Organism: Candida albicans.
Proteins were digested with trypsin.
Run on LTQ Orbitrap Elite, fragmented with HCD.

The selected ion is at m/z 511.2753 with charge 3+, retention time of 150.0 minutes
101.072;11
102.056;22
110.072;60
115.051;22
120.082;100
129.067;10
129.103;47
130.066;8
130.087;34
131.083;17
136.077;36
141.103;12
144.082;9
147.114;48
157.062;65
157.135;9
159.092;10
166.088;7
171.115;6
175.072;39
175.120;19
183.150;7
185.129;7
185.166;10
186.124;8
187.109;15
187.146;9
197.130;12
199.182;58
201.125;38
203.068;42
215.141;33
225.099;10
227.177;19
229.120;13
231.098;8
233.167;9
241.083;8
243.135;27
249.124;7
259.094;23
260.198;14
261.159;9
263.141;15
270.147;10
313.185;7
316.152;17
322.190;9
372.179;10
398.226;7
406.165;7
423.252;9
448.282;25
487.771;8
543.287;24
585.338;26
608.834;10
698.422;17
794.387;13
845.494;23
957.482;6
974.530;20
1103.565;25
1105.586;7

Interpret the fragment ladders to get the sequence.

With m/z 511.2753 and charge 3+, the precursor has a neutral mass of 1530.804 Da.

y ladder as read from the C-terminus, with water plus a proton (19.018) as the base:
y1 147.114: +128.096 = K
y2 260.198: +113.084 = L/I
y4 448.282: +188.084 = possibly S + T
y5 585.338: +137.056 = H
y6 698.422: +113.084 = L/I
y7 845.494: +147.072 = F
y8 974.530: +129.036 = E
y9 1103.565: +129.035 = E
Remaining mass between the last y ion and MH+: 428.25 = a stretch that the mass alone does not identify

b series, N-terminal end first, starting from the mass of a proton (1.007):
b2 203.068: +202.061 = possibly A + M, or D + S
b3 316.152: +113.084 = L/I

The complement of y 1103.565 lies 113.10 from b 316.152: L/I

Partial sequence: {202.061}LLEEFLH{188.084}LK. Leu and Ile weigh the same, so both are written L.

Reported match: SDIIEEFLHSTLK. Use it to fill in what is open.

202.061 = SD (calculated 202.059)
188.084 = ST (calculated 188.080)
Total: 1530.793 Da calculated, 1530.804 Da from the precursor.

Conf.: very strong, 99%
Annotated peaks: 102.056 imm. E | 110.072 imm. H | 120.082 imm. F | 129.103 y1-H2O | 130.087 y1-NH3 | 147.114 y1 | 175.072 a2 | 187.146 internal-TL-CO | 197.130 internal-TL-H2O | 199.182 internal-II-CO | 201.125 internal-DI-CO | 203.068 b2 | 215.141 internal-TL | 225.099 internal-HS | 227.177 internal-II | 229.120 internal-DI | 231.098 internal-EE-CO | 233.167 internal-FL-CO | 241.083 internal-EE-H2O | 243.135 internal-IE | 259.094 internal-EE | 260.198 y2 | 261.159 internal-FL | 316.152 b3 | 372.179 internal-IEE | 406.165 internal-EEF | 423.252 y7++ | 448.282 y4 | 487.771 y8++ | 543.287 y9-H2O++ | 585.338 y5 | 608.834 y10++ | 698.422 y6 | 845.494 y7 | 974.530 y8 | 1103.565 y9